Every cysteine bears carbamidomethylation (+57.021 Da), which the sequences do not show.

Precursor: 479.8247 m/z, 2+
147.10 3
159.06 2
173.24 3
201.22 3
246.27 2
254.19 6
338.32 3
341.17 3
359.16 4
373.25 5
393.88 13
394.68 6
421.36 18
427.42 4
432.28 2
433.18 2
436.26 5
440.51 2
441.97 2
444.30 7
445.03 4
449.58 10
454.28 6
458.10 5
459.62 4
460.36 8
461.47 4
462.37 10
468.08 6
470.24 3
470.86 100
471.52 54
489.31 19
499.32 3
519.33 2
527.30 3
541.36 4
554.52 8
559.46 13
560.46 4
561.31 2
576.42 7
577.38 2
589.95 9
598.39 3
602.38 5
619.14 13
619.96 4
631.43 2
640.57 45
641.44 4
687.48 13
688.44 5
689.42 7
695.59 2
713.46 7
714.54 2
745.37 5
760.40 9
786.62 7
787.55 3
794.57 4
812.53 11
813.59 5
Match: ATVKVTLVK (high)
Modified residues: none; Monoisotopic mass: 957.6223 Da; Bonds covered: 6 of 8; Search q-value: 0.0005
Peak assignments: 147.10 [y1], 246.27 [y2], 460.36 [y4], 559.46 [y5], 687.48 [y6], 786.62 [y7], 393.88 [y7^2], 173.24 [b2], 499.32 [b5], 713.46 [b7], 812.53 [b8], 541.36 [y5-H2O], 254.19 [b3-H2O], 794.57 [b8-H2O], 470.86 [precursor-H2O^2], 560.46 [y5 13C], 688.44 [y6 13C], 714.54 [b7 13C], 787.55 [y7 13C], 813.59 [b8 13C]

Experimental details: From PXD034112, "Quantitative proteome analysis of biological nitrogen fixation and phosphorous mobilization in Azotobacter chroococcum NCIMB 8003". Conditions of this sample: organism: Azotobacter chroococcum; strain: NCIMB 8003; material: cells. Enzyme: trypsin. Fragmentation: CID; instrument: Orbitrap Fusion. Fragment masses are of low resolution, good to about 0.5 m/z.